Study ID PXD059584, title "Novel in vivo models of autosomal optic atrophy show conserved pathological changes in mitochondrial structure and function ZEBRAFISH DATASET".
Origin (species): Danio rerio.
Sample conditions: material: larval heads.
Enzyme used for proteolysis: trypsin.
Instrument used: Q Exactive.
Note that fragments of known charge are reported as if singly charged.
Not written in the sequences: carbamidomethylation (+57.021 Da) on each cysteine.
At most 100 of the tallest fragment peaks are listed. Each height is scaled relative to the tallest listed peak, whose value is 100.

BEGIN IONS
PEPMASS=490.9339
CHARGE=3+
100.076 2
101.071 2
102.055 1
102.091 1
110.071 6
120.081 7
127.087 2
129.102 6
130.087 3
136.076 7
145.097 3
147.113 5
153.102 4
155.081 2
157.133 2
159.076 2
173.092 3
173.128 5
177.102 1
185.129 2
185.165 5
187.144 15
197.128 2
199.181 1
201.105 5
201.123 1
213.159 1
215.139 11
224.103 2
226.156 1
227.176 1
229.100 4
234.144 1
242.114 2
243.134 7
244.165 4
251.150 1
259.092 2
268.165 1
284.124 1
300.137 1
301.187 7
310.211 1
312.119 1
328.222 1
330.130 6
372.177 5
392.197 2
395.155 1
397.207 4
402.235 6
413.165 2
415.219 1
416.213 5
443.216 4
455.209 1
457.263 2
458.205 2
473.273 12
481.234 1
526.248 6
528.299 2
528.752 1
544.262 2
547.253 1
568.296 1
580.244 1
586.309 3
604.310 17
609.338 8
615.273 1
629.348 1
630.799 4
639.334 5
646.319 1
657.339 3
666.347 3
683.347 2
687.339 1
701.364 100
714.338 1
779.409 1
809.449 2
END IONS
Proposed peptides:
1. TIIEEAIPMATGPK	99%
Mods: none | Formula: C65H111N15O21S | Mass error: -0.1 ppm | Bond coverage: 12 of 13 | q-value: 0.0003 | Residues the ladder does not order: T1-I2
Annotated peaks: 701.364 [y7] | 604.310 [y6] | 187.144 [a2] | 473.273 [y5] | 215.139 [b2] | 243.134 [IE internal] | 301.187 [y3] | 129.102 [y1-H2O] | 402.235 [y4] | 330.130 [EEA internal] | 372.177 [IEE internal] | 201.105 [PM-CO internal] | 147.113 [y1] | 639.334 [b6-H2O] | 443.216 [IEEA internal] | 244.165 [y2] | 229.100 [PM internal] | 657.339 [b6] | 130.087 [y1-NH3] | 586.309 [b5] | 145.097 [AT-CO internal] | 173.092 [AT internal] | 683.347 [y7-H2O] | 259.092 [EE internal] | 157.133 [AI-CO internal] | 155.081 [GP internal] | 457.263 [b4] | 197.128 [b2-H2O] | 185.129 [AI internal] | 458.205 [PMATG internal] | 127.087 [GP-CO internal] | 159.076 [TG internal] | 226.156 [y2-H2O] | 102.055 [E immonium] | 199.181 [II-CO internal] | 328.222 [b3] | 568.296 [b5-H2O] | 629.348 [a6] | 300.137 [PMA internal] | 312.119 [EEA-H2O internal] | 310.211 [b3-H2O] | 227.176 [II internal]